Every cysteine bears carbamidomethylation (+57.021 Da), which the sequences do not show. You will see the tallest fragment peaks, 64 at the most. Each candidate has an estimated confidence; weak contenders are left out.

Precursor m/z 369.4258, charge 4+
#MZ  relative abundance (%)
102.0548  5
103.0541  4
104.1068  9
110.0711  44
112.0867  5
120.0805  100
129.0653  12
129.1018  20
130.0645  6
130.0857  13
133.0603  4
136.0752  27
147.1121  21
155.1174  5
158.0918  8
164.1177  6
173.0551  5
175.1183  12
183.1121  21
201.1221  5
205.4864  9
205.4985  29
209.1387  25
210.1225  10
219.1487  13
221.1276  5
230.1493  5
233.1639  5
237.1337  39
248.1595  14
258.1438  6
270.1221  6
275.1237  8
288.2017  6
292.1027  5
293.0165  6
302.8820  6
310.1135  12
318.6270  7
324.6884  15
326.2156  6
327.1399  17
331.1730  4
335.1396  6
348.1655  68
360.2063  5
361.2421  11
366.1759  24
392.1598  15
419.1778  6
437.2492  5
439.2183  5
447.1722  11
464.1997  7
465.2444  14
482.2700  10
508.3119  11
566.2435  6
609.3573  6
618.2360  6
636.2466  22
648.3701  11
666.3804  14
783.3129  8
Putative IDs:
- HVEVQVFGDHHGN, 0.99
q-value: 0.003
Marked peaks:
immonium E: 102.0548
immonium H: 110.0711
immonium F: 120.0805
y1: 133.0603
y2-NH3: 173.0551
a2: 209.1387
b2: 237.1337
internal-HH: 275.1237
y3-NH3: 310.1135
y6++: 318.6270
y3: 327.1399
b3-H2O: 348.1655
b3: 366.1759
y7++: 392.1598
a4: 437.2492
y4-NH3: 447.1722
y4: 464.1997
b4: 465.2444
y6-H2O: 618.2360
y6: 636.2466
y7: 783.3129

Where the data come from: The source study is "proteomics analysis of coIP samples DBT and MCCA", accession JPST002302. The analysed material came from Mus musculus. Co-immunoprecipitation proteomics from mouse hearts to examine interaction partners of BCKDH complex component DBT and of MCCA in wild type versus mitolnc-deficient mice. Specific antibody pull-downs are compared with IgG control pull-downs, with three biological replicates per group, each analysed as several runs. Experimental condition: genotype: wild type; treatment: anti-MCCA antibody pull-down. The peptides result from digestion with trypsin. Fragmentation by HCD; spectra measured on Q Exactive.